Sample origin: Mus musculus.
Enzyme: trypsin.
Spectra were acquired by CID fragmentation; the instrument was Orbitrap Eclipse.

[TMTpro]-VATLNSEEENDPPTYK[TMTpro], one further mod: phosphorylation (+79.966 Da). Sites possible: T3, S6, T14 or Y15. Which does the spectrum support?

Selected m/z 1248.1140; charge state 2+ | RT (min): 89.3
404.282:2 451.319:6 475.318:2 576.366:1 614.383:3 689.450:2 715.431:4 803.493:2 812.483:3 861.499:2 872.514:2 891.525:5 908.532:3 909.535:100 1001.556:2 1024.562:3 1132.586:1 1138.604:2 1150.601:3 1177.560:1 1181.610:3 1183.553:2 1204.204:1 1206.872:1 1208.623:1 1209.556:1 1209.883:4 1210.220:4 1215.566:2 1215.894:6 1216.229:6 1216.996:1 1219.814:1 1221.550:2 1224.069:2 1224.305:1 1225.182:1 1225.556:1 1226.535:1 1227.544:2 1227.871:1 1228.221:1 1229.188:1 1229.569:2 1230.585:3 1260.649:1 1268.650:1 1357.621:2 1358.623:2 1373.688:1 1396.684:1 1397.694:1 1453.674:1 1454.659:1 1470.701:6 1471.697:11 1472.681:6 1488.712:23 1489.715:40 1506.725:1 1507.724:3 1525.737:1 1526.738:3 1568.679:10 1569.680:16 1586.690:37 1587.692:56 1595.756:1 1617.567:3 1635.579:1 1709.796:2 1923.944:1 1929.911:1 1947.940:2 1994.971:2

The site is S6, and the peptide is written [TMTpro]-VATLNS[Phospho]EEENDPPTYK[TMTpro]. Putting the modification on S6 matches b3+ at 576.366, b4+ at 689.450 and b5+ at 803.493; putting it on T3 does not. What is seen for y3+ at 715.431, y5+ at 909.535 and b11+ at 1586.690 fits S6 and does not fit T14. The site that agrees with y3+ at 715.431, y5+ at 909.535 and b11+ at 1586.690 is S6 and not Y15.

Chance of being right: 0.99
Marked peaks:
ion	m/z
y1+	451.319
y2+	614.383
y3+	715.431
y4+	812.483
y5+	909.535
y6+	1024.562
y7+	1138.604
y9+	1396.684
y10+	1525.737
b1+	404.282
b2+	475.318
b3+	576.366
b4+	689.450
b5+	803.493
b9+	1357.621
b11+	1586.690
y5-H2O+	891.525
y10-H2O+	1507.724
b6-H3PO4+	872.514
b7-H3PO4+	1001.556
b10-H3PO4+	1373.688
b11-H3PO4+	1488.712
b11-H2O+	1568.679
b9+ iso1	1358.623
y9+ iso1	1397.694
b11-H3PO4+ iso1	1489.715
y10+ iso1	1526.738
b11-H2O+ iso1	1569.680
b11+ iso1	1587.692